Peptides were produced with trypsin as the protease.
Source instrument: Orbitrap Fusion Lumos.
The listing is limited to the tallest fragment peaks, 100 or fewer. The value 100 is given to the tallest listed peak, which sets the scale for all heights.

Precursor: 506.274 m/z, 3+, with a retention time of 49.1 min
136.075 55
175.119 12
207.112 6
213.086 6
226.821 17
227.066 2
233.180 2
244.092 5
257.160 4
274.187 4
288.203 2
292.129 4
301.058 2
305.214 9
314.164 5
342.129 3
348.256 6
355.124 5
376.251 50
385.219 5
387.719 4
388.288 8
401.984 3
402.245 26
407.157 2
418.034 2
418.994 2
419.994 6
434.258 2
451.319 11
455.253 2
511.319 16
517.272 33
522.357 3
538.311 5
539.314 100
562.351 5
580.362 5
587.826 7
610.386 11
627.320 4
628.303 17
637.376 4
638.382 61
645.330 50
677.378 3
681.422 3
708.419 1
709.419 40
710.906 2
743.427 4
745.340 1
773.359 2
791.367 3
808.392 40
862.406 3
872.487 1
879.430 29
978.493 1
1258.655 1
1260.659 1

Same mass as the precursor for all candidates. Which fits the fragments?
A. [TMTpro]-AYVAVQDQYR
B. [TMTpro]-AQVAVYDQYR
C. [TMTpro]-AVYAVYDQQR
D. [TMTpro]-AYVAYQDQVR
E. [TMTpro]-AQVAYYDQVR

[TMTpro]-AYVAYQDQVR, candidate D.

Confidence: very high
What each peak is:
539.31	b2
638.38	b3
136.08	imm. Y
376.25	b1
645.33	y5
808.39	y6
709.42	b4
517.27	y4
879.43	y7
402.25	y3
628.30	y5-NH3
511.32	a2
175.12	y1
610.39	a3
305.21	whole tag
348.26	a1
244.09	QD internal
385.22	y3-NH3
314.16	y5-H2O^2
274.19	y2
627.32	y5-H2O
257.16	y2-NH3
292.13	YQ internal
791.37	y6-NH3
681.42	a4
862.41	y7-NH3
407.16	YQD internal
978.49	y8
872.49	b5